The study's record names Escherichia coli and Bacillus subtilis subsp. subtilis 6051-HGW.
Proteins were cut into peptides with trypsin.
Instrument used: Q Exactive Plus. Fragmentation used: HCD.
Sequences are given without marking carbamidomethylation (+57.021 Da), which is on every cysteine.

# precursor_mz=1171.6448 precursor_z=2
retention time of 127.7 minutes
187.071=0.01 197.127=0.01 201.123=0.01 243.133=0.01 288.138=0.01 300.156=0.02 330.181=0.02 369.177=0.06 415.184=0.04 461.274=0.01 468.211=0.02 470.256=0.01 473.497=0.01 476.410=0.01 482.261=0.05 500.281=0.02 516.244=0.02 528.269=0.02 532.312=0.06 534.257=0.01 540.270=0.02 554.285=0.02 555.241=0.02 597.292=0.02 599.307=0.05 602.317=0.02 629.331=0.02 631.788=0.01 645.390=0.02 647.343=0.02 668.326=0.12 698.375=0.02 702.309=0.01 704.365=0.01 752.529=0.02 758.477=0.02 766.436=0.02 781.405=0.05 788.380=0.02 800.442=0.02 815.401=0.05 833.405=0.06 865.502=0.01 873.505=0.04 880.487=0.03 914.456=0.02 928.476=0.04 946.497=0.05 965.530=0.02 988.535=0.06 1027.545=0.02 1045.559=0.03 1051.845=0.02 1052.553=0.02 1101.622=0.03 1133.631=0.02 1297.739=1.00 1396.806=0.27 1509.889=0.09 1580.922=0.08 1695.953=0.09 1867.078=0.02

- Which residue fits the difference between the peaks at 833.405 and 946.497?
  The match is leucine or isoleucine (L/I): gap 113.092, residue mass 113.084.

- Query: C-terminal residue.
  Residue: lysine (K).

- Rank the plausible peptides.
  #1 FSIEGLDALVPVLDDIIAQSVK [near certain, 99%]

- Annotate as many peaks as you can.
  int(EG) at 187.071; int(VP) at 197.127; int(SI) at 201.123; int(IE) at 243.133; int(IEG) at 300.156; b3-H2O at 330.181; int(EGLD) at 415.184; y4 at 461.274; b5-H2O at 516.244; y5 at 532.312; b5 at 534.257; int(PVLDD) at 540.270; b6-H2O at 629.331; y6 at 645.390; b6 at 647.343; y7 at 758.477; b8-H2O at 815.401; b8 at 833.405; y8 at 873.505; b9-H2O at 928.476; b9 at 946.497; y9 at 988.535; b10-H2O at 1027.545; b10 at 1045.559; y10 at 1101.622; y12 at 1297.739; y13 at 1396.806; y14 at 1509.889; y15 at 1580.922; y16 at 1695.953

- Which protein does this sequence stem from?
  2-oxoglutarate dehydrogenase E1 component (odhA, P23129, Bacillus subtilis), residues 215 to 236.

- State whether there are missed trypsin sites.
  None were missed.